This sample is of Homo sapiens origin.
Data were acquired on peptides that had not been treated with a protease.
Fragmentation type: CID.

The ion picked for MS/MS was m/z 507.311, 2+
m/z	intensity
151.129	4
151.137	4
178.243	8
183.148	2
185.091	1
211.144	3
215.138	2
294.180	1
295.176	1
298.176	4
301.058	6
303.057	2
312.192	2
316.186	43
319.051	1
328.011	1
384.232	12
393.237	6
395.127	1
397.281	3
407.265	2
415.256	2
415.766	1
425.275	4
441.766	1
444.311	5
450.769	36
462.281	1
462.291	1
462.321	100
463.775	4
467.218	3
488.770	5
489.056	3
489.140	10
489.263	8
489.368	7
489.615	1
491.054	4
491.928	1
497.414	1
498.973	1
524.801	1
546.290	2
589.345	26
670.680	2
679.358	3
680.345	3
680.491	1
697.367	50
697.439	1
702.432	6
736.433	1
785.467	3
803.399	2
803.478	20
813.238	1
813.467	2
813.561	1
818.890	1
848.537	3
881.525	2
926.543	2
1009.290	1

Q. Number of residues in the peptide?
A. Number of residues: 9.

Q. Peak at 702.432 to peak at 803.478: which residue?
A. A residue mass of 101.048, that of threonine (T), matches the observed gap of 101.046.

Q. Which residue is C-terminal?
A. F = phenylalanine.

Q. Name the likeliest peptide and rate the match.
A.
- LPTLPRGLF (prob. 99%)

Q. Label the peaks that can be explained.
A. y8^2+ 450.77; y5 589.35; y7 803.48; y7-H2O^2+ 393.24; y6 702.43; b4 425.28; b2 211.14; b8 848.54; y7-H2O 785.47; a4 397.28; b3 312.19; b4-H2O 407.27; a2 183.15; b3-H2O 294.18; y5^2+ 295.18; y8-H2O^2+ 441.77; b8-H2O^2+ 415.77

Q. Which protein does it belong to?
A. Rho guanine nucleotide exchange factor 2 (ARHGEF2, Q92974), residues 633 to 641.

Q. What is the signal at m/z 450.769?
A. m/z 450.769, ion y8^2+, the last 8 residues (PTLPRGLF), charge 2+.